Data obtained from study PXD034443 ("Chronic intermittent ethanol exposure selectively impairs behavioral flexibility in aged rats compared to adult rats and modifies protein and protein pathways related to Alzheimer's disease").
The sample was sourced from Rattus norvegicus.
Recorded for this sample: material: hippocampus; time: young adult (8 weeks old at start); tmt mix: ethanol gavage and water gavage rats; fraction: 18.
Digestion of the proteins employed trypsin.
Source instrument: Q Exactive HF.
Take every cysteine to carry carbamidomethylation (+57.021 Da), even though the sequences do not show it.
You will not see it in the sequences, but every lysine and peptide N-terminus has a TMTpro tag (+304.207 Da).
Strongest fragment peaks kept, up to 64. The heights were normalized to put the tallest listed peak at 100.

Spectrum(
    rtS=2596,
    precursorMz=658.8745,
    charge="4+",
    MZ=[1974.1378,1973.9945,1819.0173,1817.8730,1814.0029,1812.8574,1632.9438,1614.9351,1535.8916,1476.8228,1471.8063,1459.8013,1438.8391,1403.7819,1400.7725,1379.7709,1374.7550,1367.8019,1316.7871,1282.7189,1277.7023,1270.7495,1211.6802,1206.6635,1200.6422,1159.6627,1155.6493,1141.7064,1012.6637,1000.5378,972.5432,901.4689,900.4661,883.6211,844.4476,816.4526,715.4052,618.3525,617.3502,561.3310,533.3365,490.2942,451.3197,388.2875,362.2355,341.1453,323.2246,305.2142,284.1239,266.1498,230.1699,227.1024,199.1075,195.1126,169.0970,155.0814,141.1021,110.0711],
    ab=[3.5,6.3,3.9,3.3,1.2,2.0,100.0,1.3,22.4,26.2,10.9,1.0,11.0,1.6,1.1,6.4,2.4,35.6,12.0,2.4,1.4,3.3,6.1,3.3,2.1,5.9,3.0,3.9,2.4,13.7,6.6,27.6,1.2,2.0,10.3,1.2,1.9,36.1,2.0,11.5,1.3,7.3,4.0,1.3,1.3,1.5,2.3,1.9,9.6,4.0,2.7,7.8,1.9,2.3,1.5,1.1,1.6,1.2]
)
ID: GQAGPEGVPPAPEEEKK - 0.99
Mods: only the fixed ones; Calculated monoisotopic mass: 2631.4690 Da; Precursor mass error: -0.0 ppm; Intensity explained: 74%; Measured neutral mass: 2631.469 Da; Order not fixed by the main ion series: none
Annotation: y_1 451.3197, y_2 883.6211, y_3 1012.6637, y_4 1141.7064, y_5 1270.7495, y_6 1367.8019, y_7 1438.8391, y_8 1535.8916, y_9 1632.9438, b_1 362.2355, b_2 490.2942, b_3 561.3310, b_4 618.3525, b_5 715.4052, b_6 844.4476, b_7 901.4689, b_8 1000.5378, y_9-H2O 1614.9351, a_3 533.3365, a_6 816.4526, a_8 972.5432, int PA-CO 141.1021, int GP 155.0814, int PA 169.0970, int PP 195.1126, int PE-CO 199.1075, int PE 227.1024, int PPA 266.1498, int GPE 284.1239, int GPEG 341.1453, cleaved tag 305.2142